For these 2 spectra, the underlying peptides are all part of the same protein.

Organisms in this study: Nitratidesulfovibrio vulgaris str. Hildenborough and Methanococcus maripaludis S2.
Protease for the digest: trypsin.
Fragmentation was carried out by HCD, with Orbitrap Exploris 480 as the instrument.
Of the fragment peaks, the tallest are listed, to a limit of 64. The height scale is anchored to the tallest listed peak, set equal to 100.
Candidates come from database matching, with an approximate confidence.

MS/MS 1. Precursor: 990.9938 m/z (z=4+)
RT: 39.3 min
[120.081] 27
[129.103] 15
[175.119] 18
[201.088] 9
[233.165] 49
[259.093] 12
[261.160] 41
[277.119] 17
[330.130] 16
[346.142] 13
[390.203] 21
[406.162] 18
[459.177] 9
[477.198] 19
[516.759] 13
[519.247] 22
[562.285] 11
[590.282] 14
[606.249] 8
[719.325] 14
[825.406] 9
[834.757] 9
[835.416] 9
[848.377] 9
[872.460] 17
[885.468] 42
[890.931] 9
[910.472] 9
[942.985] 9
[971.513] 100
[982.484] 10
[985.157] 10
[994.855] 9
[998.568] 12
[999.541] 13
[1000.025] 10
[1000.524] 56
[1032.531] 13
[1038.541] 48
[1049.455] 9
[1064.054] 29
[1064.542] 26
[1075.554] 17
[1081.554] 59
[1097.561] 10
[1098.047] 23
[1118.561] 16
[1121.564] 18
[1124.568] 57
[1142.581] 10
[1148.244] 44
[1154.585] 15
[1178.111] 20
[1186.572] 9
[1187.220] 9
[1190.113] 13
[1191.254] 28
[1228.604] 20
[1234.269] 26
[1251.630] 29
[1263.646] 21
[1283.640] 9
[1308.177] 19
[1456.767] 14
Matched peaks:
* 175.119 = y1
* 516.759 = y9²⁺
* 885.468 = y16²⁺
* 942.985 = y17²⁺
* 999.541 = y18²⁺
* 1064.054 = y19²⁺
* 1121.564 = y20²⁺
* 1178.111 = y21²⁺
* 1251.630 = y22²⁺
* 834.757 = y22³⁺
* 1308.177 = y23²⁺
* 872.460 = y23³⁺
* 1456.767 = y26²⁺
* 971.513 = y26³⁺
* 1000.524 = y27³⁺
* 1038.541 = y28³⁺
* 1081.554 = y29³⁺
* 1124.568 = y30³⁺
* 1148.244 = y31³⁺
* 1191.254 = y32³⁺
* 1234.269 = y33³⁺
* 261.160 = b2
* 390.203 = b3
* 519.247 = b4
* 590.282 = b5
* 719.325 = b6
* 848.377 = b7
* 1049.455 = b9
* 233.165 = a2
* 562.285 = a5
* 201.088 = internal-EA
* 259.093 = internal-EE
* 277.119 = internal-FE
* 330.130 = internal-EEA
* 406.162 = internal-FEE
* 459.177 = internal-EEAE
* 477.198 = internal-FEEA
* 120.081 = F immonium
What it could be:
#1 IFEEAEENSPSIIFIDEIDAVAPKRDEASGEVERR, very strong

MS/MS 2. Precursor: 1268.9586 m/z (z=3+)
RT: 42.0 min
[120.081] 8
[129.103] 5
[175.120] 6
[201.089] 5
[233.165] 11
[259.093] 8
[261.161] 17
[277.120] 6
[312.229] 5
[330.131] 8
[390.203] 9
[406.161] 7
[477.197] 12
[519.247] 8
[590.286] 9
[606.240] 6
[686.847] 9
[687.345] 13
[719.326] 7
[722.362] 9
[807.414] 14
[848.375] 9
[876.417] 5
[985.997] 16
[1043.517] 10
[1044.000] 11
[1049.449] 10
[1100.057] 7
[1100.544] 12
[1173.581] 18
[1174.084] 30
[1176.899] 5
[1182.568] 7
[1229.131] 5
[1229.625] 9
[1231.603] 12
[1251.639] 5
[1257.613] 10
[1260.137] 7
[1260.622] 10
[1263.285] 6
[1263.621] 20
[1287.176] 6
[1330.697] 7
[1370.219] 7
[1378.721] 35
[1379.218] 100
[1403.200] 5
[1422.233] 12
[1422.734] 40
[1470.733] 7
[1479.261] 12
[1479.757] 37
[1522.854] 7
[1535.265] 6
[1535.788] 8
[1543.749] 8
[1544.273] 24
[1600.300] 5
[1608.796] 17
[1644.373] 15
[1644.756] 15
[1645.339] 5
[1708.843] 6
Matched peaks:
* 175.120 = y1
* 876.417 = y8
* 686.847 = y12²⁺
* 722.362 = y13²⁺
* 807.414 = y15²⁺
* 985.997 = y18²⁺
* 1043.517 = y19²⁺
* 1100.057 = y20²⁺
* 1173.581 = y21²⁺
* 1378.721 = y25²⁺
* 1422.233 = y26²⁺
* 1479.261 = y27²⁺
* 1543.749 = y28²⁺
* 261.161 = b2
* 390.203 = b3
* 519.247 = b4
* 590.286 = b5
* 719.326 = b6
* 848.375 = b7
* 1049.449 = b9
* 1608.796 = b29²⁺
* 1257.613 = y11-H2O
* 1370.219 = y25-NH3²⁺
* 1470.733 = y27-NH3²⁺
* 1535.265 = y28-NH3²⁺
* 1600.300 = b29-NH3²⁺
* 233.165 = a2
* 1263.285 = parent-NH3³⁺
* 330.131 = internal-EEA
* 406.161 = internal-FEE
* 477.197 = internal-FEEA
* 120.081 = F immonium
* 687.345 = y12²⁺ 13C
* 1174.084 = y21²⁺ 13C
* 1263.621 = parent-NH3³⁺ 13C
* 1379.218 = y25²⁺ 13C
* 1422.734 = y26²⁺ 13C
* 1479.757 = y27²⁺ 13C
What it could be:
#1 IFEEAEENSPSIIFIDEIDAVAPKRDEASGEVER, very strong

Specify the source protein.
CDC48 cell division cycle protein family member (MMP0176, Q6M0U2, Methanococcus maripaludis).

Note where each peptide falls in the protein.
IFEEAEENSPSIIFIDEIDAVAPKRDEASGEVER (262-295), IFEEAEENSPSIIFIDEIDAVAPKRDEASGEVERR (262-296).

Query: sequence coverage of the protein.
The coverage comes to 35 of 788 residues, or 4%.